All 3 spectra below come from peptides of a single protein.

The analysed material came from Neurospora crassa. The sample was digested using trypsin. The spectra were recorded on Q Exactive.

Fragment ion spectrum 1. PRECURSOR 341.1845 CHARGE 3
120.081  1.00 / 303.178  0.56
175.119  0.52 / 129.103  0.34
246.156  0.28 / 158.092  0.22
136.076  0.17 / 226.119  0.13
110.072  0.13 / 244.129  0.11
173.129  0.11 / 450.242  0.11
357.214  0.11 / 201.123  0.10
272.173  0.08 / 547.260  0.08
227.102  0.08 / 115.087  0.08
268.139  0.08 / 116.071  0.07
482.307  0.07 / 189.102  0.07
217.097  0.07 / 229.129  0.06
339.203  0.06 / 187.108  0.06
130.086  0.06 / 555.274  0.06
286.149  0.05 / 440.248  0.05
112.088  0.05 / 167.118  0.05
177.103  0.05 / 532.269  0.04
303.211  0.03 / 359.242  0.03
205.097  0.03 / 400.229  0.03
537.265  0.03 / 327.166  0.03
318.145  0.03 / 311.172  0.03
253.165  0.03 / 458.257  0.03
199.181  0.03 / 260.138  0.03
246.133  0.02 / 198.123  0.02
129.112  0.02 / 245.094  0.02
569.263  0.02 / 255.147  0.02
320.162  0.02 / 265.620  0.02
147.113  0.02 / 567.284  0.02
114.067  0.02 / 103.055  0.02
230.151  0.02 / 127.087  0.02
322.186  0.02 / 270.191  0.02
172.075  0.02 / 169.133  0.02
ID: KDLTNFGAR
Probability: 0.99
Marked peaks:
120.081  1.00 = imm(F) / 303.178  0.56 = y3+
175.119  0.52 = y1+ / 129.103  0.34 = none
246.156  0.28 = y2+ / 158.092  0.22 = y1-NH3+
136.076  0.17 = none / 226.119  0.13 = b2-H2O+
110.072  0.13 = none / 244.129  0.11 = b2+
173.129  0.11 = none / 450.242  0.11 = y4+
357.214  0.11 = b3+ / 201.123  0.10 = none
272.173  0.08 = none / 547.260  0.08 = y5-NH3+
227.102  0.08 = b2-NH3+ / 115.087  0.08 = none
268.139  0.08 = none / 116.071  0.07 = none
482.307  0.07 = none / 189.102  0.07 = none
217.097  0.07 = none / 229.129  0.06 = y2-NH3+
339.203  0.06 = b3-H2O+ / 187.108  0.06 = none
130.086  0.06 = none / 555.274  0.06 = b5-NH3+
286.149  0.05 = y3-NH3+ / 440.248  0.05 = b4-H2O+
112.088  0.05 = imm(R-NH3) / 167.118  0.05 = none
177.103  0.05 = internal-FG-CO / 532.269  0.04 = none
303.211  0.03 = none / 359.242  0.03 = none
205.097  0.03 = internal-FG / 400.229  0.03 = none
537.265  0.03 = none / 327.166  0.03 = none
318.145  0.03 = none / 311.172  0.03 = none
253.165  0.03 = none / 458.257  0.03 = b4+
199.181  0.03 = none / 260.138  0.03 = none
246.133  0.02 = none / 198.123  0.02 = none
129.112  0.02 = imm(R) / 245.094  0.02 = none
569.263  0.02 = none / 255.147  0.02 = none
320.162  0.02 = none / 265.620  0.02 = none
147.113  0.02 = none / 567.284  0.02 = none
114.067  0.02 = none / 103.055  0.02 = none
230.151  0.02 = none / 127.087  0.02 = none
322.186  0.02 = none / 270.191  0.02 = none
172.075  0.02 = none / 169.133  0.02 = none

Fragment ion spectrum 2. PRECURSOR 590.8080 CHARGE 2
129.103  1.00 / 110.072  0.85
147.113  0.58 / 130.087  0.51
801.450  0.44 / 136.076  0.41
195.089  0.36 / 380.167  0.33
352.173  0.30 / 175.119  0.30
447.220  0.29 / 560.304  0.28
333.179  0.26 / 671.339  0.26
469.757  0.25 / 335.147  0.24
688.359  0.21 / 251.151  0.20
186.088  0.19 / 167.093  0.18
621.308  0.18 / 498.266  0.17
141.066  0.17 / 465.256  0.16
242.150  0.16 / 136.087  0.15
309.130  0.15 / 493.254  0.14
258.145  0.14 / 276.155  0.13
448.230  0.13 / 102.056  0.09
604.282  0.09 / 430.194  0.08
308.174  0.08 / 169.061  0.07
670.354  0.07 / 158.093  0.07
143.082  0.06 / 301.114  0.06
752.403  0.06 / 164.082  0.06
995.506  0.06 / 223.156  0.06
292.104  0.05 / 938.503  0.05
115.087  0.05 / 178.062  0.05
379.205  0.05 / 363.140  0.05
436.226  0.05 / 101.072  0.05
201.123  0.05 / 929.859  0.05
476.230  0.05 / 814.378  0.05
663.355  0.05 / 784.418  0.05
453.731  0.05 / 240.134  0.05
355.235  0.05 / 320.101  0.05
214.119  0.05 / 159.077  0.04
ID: ANGHLQLNGEK
Probability: 0.99
Marked peaks:
129.103  1.00 = y1-H2O+ / 110.072  0.85 = imm(H)
147.113  0.58 = y1+ / 130.087  0.51 = y1-NH3+
801.450  0.44 = y7+ / 136.076  0.41 = none
195.089  0.36 = internal-GH / 380.167  0.33 = b4+
352.173  0.30 = a4+ / 175.119  0.30 = none
447.220  0.29 = y4+ / 560.304  0.28 = y5+
333.179  0.26 = y3+ / 671.339  0.26 = y6-NH3+
469.757  0.25 = y8++ / 335.147  0.24 = none
688.359  0.21 = y6+ / 251.151  0.20 = internal-HL
186.088  0.19 = b2+ / 167.093  0.18 = internal-GH-CO
621.308  0.18 = b6+ / 498.266  0.17 = y9++
141.066  0.17 = none / 465.256  0.16 = a5+
242.150  0.16 = internal-LQ / 136.087  0.15 = none
309.130  0.15 = internal-NGH / 493.254  0.14 = b5+
258.145  0.14 = y2-H2O+ / 276.155  0.13 = y2+
448.230  0.13 = none / 102.056  0.09 = imm(E)
604.282  0.09 = b6-NH3+ / 430.194  0.08 = y4-NH3+
308.174  0.08 = internal-GHL / 169.061  0.07 = b2-NH3+
670.354  0.07 = y6-H2O+ / 158.093  0.07 = a2+
143.082  0.06 = none / 301.114  0.06 = internal-NGE
752.403  0.06 = none / 164.082  0.06 = none
995.506  0.06 = none / 223.156  0.06 = internal-HL-CO
292.104  0.05 = none / 938.503  0.05 = y8+
115.087  0.05 = none / 178.062  0.05 = none
379.205  0.05 = none / 363.140  0.05 = b4-NH3+
436.226  0.05 = none / 101.072  0.05 = imm(Q)
201.123  0.05 = none / 929.859  0.05 = none
476.230  0.05 = b5-NH3+ / 814.378  0.05 = none
663.355  0.05 = none / 784.418  0.05 = y7-NH3+
453.731  0.05 = none / 240.134  0.05 = none
355.235  0.05 = internal-LQL / 320.101  0.05 = none
214.119  0.05 = none / 159.077  0.04 = none

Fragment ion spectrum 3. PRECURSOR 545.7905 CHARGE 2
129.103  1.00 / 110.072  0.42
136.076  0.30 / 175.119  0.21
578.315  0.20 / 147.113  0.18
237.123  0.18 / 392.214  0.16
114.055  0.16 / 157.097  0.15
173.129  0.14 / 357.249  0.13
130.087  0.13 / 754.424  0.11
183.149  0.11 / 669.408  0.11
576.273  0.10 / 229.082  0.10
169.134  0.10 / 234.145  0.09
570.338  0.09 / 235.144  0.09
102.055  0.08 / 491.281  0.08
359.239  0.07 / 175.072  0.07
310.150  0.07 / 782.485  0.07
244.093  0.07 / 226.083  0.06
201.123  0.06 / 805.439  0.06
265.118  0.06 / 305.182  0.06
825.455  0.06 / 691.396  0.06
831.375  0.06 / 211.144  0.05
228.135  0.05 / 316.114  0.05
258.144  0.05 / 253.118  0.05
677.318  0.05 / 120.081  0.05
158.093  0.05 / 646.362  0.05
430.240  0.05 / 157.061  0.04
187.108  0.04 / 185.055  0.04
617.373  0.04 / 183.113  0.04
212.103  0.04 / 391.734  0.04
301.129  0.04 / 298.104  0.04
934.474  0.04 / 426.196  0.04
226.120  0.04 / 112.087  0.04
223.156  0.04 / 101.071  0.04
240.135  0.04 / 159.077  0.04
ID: GVENLSVSASK
Probability: 0.99
Marked peaks:
129.103  1.00 = a2+ / 110.072  0.42 = none
136.076  0.30 = none / 175.119  0.21 = none
578.315  0.20 = y6+ / 147.113  0.18 = y1+
237.123  0.18 = none / 392.214  0.16 = y4+
114.055  0.16 = none / 157.097  0.15 = b2+
173.129  0.14 = none / 357.249  0.13 = none
130.087  0.13 = y1-NH3+ / 754.424  0.11 = none
183.149  0.11 = none / 669.408  0.11 = none
576.273  0.10 = none / 229.082  0.10 = none
169.134  0.10 = none / 234.145  0.09 = y2+
570.338  0.09 = none / 235.144  0.09 = none
102.055  0.08 = imm(E) / 491.281  0.08 = y5+
359.239  0.07 = none / 175.072  0.07 = none
310.150  0.07 = none / 782.485  0.07 = none
244.093  0.07 = none / 226.083  0.06 = none
201.123  0.06 = none / 805.439  0.06 = y8+
265.118  0.06 = none / 305.182  0.06 = y3+
825.455  0.06 = none / 691.396  0.06 = y7+
831.375  0.06 = none / 211.144  0.05 = none
228.135  0.05 = none / 316.114  0.05 = none
258.144  0.05 = a3+ / 253.118  0.05 = none
677.318  0.05 = none / 120.081  0.05 = none
158.093  0.05 = none / 646.362  0.05 = none
430.240  0.05 = none / 157.061  0.04 = none
187.108  0.04 = none / 185.055  0.04 = none
617.373  0.04 = none / 183.113  0.04 = none
212.103  0.04 = none / 391.734  0.04 = none
301.129  0.04 = none / 298.104  0.04 = none
934.474  0.04 = y9+ / 426.196  0.04 = none
226.120  0.04 = none / 112.087  0.04 = none
223.156  0.04 = none / 101.071  0.04 = none
240.135  0.04 = none / 159.077  0.04 = none

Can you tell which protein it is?
Leucine--tRNA ligase, cytoplasmic (leu-6, P10857).

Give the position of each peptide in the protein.
GVENLSVSASK (10-20), KDLTNFGAR (225-233), ANGHLQLNGEK (747-757).

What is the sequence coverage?
3% of the protein: 31 of 1123 residues.